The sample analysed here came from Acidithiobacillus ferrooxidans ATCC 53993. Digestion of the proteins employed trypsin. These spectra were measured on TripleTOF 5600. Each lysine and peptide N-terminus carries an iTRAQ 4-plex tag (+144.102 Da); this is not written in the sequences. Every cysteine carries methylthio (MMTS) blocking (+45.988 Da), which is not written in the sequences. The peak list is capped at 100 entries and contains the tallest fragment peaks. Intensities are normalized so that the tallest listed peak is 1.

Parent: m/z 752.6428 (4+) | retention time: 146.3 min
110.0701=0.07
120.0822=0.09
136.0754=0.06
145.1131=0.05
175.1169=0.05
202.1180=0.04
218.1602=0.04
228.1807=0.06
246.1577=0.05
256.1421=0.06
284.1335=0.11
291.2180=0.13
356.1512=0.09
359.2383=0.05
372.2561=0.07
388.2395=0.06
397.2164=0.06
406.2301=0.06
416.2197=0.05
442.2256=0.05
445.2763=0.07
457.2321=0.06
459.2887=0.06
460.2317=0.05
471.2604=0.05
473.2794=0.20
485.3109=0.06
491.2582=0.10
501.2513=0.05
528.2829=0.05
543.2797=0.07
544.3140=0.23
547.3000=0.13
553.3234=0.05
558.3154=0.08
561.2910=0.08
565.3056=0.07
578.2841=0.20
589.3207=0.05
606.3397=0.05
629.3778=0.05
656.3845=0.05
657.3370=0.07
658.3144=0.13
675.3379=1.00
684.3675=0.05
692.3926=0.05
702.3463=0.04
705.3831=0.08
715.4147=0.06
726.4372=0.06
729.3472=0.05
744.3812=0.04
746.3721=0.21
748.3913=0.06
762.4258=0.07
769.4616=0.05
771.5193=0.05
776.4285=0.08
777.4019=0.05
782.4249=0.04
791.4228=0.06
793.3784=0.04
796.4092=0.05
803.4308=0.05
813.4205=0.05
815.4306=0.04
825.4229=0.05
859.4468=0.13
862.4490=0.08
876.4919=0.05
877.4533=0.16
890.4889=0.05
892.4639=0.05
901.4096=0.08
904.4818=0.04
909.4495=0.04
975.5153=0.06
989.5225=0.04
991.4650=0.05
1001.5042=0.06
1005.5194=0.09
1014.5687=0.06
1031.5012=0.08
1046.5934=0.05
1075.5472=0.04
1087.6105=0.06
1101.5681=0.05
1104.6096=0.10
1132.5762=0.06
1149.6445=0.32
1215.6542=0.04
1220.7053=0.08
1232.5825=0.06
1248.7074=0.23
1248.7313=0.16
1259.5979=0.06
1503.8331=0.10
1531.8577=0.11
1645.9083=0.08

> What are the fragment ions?
m/z 120.0822: F immonium
m/z 175.1169: y1
m/z 218.1602: a1
m/z 246.1577: b1
m/z 359.2383: b2
m/z 473.2794: b3
m/z 491.2582: y4
m/z 544.3140: b4
m/z 578.2841: y5
m/z 657.3370: y6-H2O
m/z 658.3144: y6-NH3
m/z 675.3379: y6
m/z 729.3472: y7-NH3
m/z 746.3721: y7
m/z 748.3913: precursor-NH3++++
m/z 762.4258: b6
m/z 859.4468: y8
m/z 877.4533: b7
m/z 1031.5012: y10
m/z 1149.6445: b8
m/z 1215.6542: b21++
m/z 1232.5825: y13
m/z 1248.7074: b9
m/z 1259.5979: y23-NH3++
m/z 1531.8577: b11

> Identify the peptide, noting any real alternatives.
TLNAFADKVPWLMGGSGDLAPSTNTR, secure

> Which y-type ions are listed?
y1, y4, y5, y6, y7, y8, y10 and y13.

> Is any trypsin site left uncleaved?
Cleavage did not occur after K8; the total is 1.